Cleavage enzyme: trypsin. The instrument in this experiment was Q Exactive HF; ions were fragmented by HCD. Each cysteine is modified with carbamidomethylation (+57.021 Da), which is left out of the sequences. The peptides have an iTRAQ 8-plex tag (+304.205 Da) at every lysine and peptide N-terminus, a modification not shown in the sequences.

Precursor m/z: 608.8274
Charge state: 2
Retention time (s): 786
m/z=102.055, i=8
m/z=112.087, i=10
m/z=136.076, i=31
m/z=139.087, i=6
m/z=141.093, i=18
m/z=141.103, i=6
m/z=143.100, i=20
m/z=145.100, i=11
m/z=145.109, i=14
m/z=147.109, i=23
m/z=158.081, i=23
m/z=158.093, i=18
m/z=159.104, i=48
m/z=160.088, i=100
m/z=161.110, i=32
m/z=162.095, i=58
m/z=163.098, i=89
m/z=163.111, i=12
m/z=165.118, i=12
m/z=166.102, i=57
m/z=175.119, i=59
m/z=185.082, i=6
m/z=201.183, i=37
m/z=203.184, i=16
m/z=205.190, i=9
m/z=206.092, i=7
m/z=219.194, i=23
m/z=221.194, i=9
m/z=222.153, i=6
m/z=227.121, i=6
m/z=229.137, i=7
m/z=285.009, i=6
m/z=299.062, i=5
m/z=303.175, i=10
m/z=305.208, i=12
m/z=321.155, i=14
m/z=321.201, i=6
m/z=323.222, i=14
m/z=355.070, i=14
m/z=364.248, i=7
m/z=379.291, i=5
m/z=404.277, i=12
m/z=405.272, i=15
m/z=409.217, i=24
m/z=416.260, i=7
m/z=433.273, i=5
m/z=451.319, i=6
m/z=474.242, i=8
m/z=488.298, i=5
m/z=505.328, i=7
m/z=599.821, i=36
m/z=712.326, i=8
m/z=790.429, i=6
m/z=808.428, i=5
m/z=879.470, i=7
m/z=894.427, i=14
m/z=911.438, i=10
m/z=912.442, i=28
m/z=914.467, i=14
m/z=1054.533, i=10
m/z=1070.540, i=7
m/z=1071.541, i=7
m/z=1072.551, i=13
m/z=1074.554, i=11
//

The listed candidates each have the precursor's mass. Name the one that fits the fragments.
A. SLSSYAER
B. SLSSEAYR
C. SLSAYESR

The peptide is SLSSEAYR (B). Number of matched b and y ions: 3 for A, 6 for B and 3 for C.

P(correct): 95%
Peak labels:
175.119 y1
409.217 y3
712.326 y6
505.328 b2
808.428 b5
879.470 b6
158.093 y1-17
321.155 y2-17
790.429 b5-18
364.248 a1
599.821 parent-18^2
102.055 E immonium
112.087 R-17 immonium
136.076 Y immonium